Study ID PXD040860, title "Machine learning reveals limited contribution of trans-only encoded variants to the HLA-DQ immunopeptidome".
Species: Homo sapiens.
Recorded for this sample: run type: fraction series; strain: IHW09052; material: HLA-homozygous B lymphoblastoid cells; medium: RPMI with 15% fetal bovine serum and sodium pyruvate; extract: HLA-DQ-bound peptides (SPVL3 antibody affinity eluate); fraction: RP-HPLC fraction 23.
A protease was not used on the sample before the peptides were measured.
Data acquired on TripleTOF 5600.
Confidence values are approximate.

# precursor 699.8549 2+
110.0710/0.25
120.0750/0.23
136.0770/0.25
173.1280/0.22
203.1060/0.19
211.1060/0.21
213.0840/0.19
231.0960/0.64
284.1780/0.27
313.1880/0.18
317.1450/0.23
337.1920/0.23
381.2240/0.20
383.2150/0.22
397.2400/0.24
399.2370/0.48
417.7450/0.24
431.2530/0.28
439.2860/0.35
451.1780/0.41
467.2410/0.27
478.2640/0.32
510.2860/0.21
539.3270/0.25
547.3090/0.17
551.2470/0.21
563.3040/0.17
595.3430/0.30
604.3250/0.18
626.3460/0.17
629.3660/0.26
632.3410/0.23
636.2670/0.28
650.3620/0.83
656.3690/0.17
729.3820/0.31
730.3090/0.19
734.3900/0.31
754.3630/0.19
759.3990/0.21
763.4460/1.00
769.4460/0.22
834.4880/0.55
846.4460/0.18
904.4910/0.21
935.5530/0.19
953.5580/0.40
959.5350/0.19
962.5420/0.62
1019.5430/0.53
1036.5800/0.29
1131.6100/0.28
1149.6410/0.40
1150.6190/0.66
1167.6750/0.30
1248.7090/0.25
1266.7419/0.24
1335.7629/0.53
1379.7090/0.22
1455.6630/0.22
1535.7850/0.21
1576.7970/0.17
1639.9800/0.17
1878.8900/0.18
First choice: HGGIITAIAQGMET
Conf.: 90%
Molecular formula: C59H99N17O20S
Theoretical neutral mass: 1397.6973 Da
Error: -1.5 ppm
Share of listed intensity explained: 25%
Source protein: Sortilin-related receptor (SORL1, Q92673)
Location: 545-558
Precursor neutral mass: 1397.695 Da
Order taken from the database: H1-A7, M12-T14
Assigned peaks:
110.0710: immonium H
231.0960: y2-H2O
313.1880: int(IAQ)
417.7450: b9++
510.2860: b11++
636.2670: y6
650.3620: b7
763.4460: b8
834.4880: b9
962.5420: b10